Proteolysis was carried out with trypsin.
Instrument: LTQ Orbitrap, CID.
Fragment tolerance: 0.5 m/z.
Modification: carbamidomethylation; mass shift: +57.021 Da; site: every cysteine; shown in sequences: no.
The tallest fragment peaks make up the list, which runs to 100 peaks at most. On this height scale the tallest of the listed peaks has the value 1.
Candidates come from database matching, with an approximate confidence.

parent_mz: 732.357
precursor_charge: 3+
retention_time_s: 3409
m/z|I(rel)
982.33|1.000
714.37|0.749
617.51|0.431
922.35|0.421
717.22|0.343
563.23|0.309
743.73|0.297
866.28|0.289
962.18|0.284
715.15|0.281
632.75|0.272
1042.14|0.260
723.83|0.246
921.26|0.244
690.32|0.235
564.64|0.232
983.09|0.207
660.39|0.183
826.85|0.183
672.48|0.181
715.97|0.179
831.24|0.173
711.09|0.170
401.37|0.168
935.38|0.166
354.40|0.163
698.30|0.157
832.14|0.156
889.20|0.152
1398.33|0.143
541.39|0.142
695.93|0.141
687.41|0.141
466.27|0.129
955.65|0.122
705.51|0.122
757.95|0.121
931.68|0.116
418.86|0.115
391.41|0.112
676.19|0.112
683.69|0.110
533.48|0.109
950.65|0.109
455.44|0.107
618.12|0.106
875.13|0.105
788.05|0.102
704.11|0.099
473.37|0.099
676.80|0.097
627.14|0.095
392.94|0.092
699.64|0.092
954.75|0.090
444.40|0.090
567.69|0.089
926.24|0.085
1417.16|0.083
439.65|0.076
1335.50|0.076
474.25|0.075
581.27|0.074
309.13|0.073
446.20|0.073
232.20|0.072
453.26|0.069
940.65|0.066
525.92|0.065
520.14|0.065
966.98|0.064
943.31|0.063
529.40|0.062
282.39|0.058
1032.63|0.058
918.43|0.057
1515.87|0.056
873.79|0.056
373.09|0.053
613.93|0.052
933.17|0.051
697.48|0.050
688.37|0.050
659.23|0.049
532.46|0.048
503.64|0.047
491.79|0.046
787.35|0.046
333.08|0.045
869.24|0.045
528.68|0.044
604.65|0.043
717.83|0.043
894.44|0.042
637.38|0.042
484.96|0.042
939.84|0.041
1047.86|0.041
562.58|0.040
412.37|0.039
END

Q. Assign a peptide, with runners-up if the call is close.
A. [-17.0265]-QTDKPFMMPIEDVFSITGR
Match confidence: 0.99

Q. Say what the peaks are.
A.
- 232.20: y2
- 333.08: y3
- 446.20: y4
- 533.48: y5
- 894.44: y8
- 617.51: y11^2+
- 831.24: b7
- 1515.87: b13
- 982.33: b17^2+

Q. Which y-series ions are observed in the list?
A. y2, y3, y4, y5, y8 and y11.